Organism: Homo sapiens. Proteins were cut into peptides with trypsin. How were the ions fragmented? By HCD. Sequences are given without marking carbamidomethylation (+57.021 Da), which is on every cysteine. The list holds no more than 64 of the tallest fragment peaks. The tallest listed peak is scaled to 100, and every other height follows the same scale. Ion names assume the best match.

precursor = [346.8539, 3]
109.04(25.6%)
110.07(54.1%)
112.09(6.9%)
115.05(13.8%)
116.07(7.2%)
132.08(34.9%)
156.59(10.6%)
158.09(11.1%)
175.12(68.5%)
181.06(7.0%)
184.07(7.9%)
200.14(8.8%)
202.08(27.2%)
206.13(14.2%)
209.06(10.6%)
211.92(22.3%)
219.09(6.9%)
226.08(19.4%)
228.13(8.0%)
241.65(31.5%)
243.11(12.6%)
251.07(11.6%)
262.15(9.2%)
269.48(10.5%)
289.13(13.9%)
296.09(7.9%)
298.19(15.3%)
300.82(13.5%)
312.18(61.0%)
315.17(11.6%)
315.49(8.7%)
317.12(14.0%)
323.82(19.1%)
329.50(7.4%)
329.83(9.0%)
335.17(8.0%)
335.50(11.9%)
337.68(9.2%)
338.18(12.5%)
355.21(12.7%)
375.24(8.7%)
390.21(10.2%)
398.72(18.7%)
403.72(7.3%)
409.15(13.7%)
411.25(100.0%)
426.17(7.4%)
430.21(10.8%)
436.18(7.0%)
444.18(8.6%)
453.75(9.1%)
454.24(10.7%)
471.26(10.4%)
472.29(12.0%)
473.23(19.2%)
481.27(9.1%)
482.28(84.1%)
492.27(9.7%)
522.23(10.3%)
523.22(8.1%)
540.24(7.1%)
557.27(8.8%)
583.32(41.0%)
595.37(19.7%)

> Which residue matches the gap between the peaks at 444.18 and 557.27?
Gap: 113.09 | Match: leucine or isoleucine (L/I) | Residue mass: 113.08

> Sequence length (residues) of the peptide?
A total of 9 residues.

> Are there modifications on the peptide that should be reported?
No, none to report.

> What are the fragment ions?
110.07 immonium H | 112.09 immonium R-NH3 | 156.59 y2²⁺ | 158.09 y1-NH3 | 175.12 y1 | 184.07 internal SN-H2O | 200.14 internal NL-CO | 202.08 internal SN | 206.13 y3²⁺ | 226.08 b2-NH3 | 228.13 internal NL | 241.65 y4²⁺ | 243.11 b2 | 298.19 y5²⁺ | 312.18 y2 | 315.17 internal SNL | 355.21 y6²⁺ | 390.21 y7-NH3²⁺ | 398.72 y7²⁺ | 411.25 y3 | 426.17 b4-H2O | 444.18 b4 | 453.75 y8-H2O²⁺ | 454.24 y8-NH3²⁺ | 482.28 y4 | 540.24 b5-NH3 | 557.27 b5 | 595.37 y5

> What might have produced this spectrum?
NQSNLAVHR
Estimated probability: 99%
Also possible: none in contention

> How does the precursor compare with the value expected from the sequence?
Calculation gives m/z 346.8528, hence an error of +3.1 ppm.

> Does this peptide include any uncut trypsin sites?
No missed cleavages.

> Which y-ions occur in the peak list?
y1, y2, y3, y4, y5, y6 and y7.

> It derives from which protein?
Zinc finger protein 32 (ZNF32, P17041), residues 172 to 180.